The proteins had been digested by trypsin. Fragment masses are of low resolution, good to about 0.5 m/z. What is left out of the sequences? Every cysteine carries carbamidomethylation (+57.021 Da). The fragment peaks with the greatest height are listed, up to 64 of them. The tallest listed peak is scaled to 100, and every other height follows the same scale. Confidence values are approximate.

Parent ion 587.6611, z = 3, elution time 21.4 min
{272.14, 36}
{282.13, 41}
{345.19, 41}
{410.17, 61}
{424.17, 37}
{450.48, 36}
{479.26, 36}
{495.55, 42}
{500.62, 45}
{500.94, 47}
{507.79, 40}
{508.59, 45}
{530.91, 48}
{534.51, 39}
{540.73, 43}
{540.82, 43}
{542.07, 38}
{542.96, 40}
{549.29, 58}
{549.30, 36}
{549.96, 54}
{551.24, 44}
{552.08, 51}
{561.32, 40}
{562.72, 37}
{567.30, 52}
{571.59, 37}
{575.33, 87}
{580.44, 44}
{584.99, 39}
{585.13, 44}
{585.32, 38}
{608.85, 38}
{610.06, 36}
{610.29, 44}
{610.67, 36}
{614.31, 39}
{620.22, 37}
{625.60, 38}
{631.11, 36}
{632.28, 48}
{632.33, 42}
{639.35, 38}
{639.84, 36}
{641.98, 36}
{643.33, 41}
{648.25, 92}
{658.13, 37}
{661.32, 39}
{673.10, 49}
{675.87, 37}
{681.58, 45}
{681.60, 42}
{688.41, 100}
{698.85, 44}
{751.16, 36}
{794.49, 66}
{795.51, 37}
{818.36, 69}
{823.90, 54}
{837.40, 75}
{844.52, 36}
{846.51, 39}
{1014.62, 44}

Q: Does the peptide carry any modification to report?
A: Yes, as follows: oxidation on M2.

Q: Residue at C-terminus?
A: K = lysine.

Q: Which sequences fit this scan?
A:
* DM[+15.9949]RQTVAVGVIKSVNK (0.99)

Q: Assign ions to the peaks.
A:
y6: 688.41
b5: 648.25
y5: 575.33
b7: 818.36
y10: 1014.62
y10²⁺: 507.79
b12²⁺: 658.13
b14²⁺: 751.16
y8: 844.52

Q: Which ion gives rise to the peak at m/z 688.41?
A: m/z: 688.41 | Ion: y6 | Description: the last 6 residues (IKSVNK), charge 1+

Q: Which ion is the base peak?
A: The peak at m/z 688.41 is y6: the last 6 residues (IKSVNK), charge 1+.

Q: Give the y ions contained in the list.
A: y5, y6, y8 and y10.